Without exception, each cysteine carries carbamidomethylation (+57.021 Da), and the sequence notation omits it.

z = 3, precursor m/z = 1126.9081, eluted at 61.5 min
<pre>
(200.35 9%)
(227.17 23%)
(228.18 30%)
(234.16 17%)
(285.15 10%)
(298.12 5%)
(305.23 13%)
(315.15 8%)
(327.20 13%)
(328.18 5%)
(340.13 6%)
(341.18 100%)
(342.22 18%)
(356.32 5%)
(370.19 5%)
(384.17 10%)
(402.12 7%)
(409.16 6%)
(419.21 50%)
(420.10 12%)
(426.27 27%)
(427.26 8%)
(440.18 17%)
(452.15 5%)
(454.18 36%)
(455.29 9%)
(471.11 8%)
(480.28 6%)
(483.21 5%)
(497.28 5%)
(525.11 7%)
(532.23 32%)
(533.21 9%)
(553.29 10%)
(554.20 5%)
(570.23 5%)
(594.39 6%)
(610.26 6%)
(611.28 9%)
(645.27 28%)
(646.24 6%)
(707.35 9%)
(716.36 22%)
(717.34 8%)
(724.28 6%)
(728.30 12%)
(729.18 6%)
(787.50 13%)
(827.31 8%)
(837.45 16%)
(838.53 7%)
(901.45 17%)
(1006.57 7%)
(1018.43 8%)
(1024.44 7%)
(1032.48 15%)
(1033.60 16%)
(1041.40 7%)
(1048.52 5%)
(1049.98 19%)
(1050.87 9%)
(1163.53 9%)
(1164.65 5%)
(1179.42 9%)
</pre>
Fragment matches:
ion	m/z
b(3)	341.18
y(4)	419.21
b(4)	454.18
y(5)	532.23
y(6)	645.27
a(4)	426.27
b(2)	227.17
y(7)	716.36
y(20)²⁺	1049.98
y(9)	901.45
y(2)	234.16
b(8)	837.45
y(10)	1032.48
y(3)	305.23
y(8)	787.50
y(4) 13C	420.10
b(5)	553.29
b(7)-NH3	707.35
y(11)	1163.53
b(4) 13C	455.29
y(5) 13C	533.21
y(7) 13C	717.34
y(4)-NH3	402.12
b(8) 13C	838.53
b(9)-NH3	1006.57
b(6)	610.26
b(7)	724.28
y(6) 13C	646.24
b(5) 13C	554.20
y(11) 13C	1164.65
Sequence: IINIVGNLWKEPGANM(ox)FTNSMMNAALINASK
Reliability: uncertain, 50%
Also possible: IINIVGNLWKEPGANMFTNSM(ox)MNAALINASK - outside chance, 30%; IINIVGNLWKEPGANMFTNSMM(ox)NAALINASK - outside chance, 15%
These differ only in where the modification sits.
Protein's organism: Bacillus subtilis
Measured neutral mass: 3377.702 Da

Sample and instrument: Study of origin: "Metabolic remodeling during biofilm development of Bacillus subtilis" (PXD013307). Material from Bacillus subtilis subsp. subtilis NCIB 3610 = ATCC 6051 = DSM 10 was analysed. Sample conditions: strain: NCIB 3610; material: pellicle biofilm cells; time: 32 h. The enzyme used for digestion was trypsin. For these spectra the fragmentation method was HCD. Fragment masses are of low resolution, good to about 0.5 m/z.